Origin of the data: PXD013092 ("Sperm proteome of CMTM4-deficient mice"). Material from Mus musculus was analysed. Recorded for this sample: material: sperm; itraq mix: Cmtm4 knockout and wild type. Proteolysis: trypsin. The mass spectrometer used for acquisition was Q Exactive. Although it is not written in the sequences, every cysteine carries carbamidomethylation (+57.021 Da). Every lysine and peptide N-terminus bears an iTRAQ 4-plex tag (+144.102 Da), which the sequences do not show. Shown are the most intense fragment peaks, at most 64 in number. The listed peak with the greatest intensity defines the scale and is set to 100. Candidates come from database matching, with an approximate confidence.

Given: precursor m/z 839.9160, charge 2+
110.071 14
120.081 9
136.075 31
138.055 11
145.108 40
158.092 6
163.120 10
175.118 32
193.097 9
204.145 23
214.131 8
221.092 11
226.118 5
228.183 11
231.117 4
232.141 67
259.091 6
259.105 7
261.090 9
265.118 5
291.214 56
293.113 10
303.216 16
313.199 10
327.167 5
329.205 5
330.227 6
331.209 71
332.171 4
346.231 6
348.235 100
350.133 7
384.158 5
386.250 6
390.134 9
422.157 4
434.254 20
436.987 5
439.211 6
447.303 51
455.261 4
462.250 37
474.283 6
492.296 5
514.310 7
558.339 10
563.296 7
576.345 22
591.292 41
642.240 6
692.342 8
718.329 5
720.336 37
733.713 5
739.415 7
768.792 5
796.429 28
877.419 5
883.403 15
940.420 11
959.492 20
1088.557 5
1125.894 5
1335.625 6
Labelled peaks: 291.21 [y1], 348.24 [y2], 447.30 [y3], 576.35 [y4], 739.42 [y5], 796.43 [y6], 959.49 [y7], 232.14 [b1], 331.21 [b2], 462.25 [b3], 591.29 [b4], 720.34 [b5], 883.40 [b6], 940.42 [b7], 330.23 [y2-H2O], 558.34 [y4-H2O], 313.20 [b2-H2O], 204.15 [a1], 303.22 [a2], 434.25 [a3], 563.30 [a4], 692.34 [a5], 193.10 [int YG-CO], 221.09 [int YG], 231.12 [int VM], 259.09 [int EE], 261.09 [int ME], 265.12 [int EY-CO], 293.11 [int EY], 350.13 [int EYG], 384.16 [int YGY], 390.13 [int MEE], 422.16 [int EEY], 136.08 [imm. Y], 145.11 [whole tag]
Ranking:
1) SVMEEYGYEVGK [0.99]
Molecular formula: C69[13C]6H115N15[15N]2O24S | Intensity explained: 79% | Cleavages seen: 11 of 11 | Organism: Mus musculus